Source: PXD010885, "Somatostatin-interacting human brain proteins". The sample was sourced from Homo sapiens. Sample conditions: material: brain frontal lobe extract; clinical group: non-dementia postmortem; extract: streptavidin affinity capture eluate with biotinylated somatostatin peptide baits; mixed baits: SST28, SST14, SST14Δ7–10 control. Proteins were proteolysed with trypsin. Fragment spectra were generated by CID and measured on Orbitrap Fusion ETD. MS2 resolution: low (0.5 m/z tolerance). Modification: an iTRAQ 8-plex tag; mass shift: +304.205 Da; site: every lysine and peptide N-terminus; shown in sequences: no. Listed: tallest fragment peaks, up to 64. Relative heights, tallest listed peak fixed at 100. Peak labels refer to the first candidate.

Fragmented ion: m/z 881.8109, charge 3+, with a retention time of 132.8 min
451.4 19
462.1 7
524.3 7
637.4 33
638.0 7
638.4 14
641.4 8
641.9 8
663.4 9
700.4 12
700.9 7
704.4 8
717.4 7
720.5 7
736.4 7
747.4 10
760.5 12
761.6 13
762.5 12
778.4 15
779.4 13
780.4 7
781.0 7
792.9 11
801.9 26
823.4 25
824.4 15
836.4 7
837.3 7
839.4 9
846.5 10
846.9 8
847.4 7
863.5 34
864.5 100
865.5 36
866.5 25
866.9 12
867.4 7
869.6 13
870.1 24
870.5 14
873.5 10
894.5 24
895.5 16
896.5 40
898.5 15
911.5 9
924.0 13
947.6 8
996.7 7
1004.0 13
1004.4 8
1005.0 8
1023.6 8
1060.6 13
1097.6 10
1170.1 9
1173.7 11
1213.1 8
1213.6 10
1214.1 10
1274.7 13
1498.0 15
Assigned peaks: y(1) = 451.4, y(2) = 637.4, y(4) = 823.4, y(5) = 894.5, y(6) = 1023.6, y(9)(2+) = 641.9, y(12)(2+) = 792.9, b(5) = 947.6, b(6) = 1060.6, b(7) = 1173.7, b(8) = 1274.7, b(8)(2+) = 638.0, b(11)(2+) = 760.5, b(14)(2+) = 911.5, b(16)(2+) = 1004.0, b(10)-H2O(2+) = 700.9, y(4) M+1 = 824.4, y(5) M+1 = 895.5
What it could be:
1. INTQWLLTSGTTEAN[+0.9840]AWK (prob. 95%)
Modifications: deamidation on N15
Elemental formula: C105[13C]14H187N29[15N]2O36
Calculated mass: 2642.4165 Da
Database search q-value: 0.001
From protein: Streptavidin (P22629)
Residues whose order the peaks leave open: I1-W5, G10-T11, N15-A16